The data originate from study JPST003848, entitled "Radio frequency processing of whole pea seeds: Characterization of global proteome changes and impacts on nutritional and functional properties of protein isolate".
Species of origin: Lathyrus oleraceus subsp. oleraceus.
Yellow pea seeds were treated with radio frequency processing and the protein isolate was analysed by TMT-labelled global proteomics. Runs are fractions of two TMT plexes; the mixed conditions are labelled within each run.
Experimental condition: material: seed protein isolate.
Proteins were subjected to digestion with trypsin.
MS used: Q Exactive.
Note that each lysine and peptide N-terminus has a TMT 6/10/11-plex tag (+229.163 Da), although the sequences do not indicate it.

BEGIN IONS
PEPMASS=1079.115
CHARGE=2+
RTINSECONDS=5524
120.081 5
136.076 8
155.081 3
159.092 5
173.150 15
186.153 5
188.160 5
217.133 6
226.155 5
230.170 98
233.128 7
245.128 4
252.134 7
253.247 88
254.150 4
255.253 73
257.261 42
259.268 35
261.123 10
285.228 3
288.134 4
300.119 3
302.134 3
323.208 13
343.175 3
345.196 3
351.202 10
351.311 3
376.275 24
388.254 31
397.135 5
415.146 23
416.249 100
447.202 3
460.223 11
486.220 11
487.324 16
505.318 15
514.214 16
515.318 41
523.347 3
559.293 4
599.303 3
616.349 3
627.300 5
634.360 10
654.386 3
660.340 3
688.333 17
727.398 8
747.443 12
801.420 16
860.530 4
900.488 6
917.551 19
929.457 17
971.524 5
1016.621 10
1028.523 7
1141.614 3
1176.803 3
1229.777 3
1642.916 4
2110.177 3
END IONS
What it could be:
1) WVPDSDVIVGLLEEK | fair, 75%
2) WVPDSDVIVGILEEK | speculative, 25%
Neutral mass: 2156.215 Da
Peak identities (best match):
159.092	Imm-W
230.170	tag ion
300.119	internal PDS
302.134	internal SDV
376.275	y1
388.254	a1
415.146	internal PDSD
416.249	b1
487.324	a2
505.318	y2
514.214	internal PDSDV
515.318	b2
616.349	y3-H2O
627.300	internal PDSDVI
634.360	y3
727.398	b4
747.443	y4
860.530	y5
917.551	y6
929.457	b6
1016.621	y7
1028.523	b7
1141.614	b8
1642.916	y13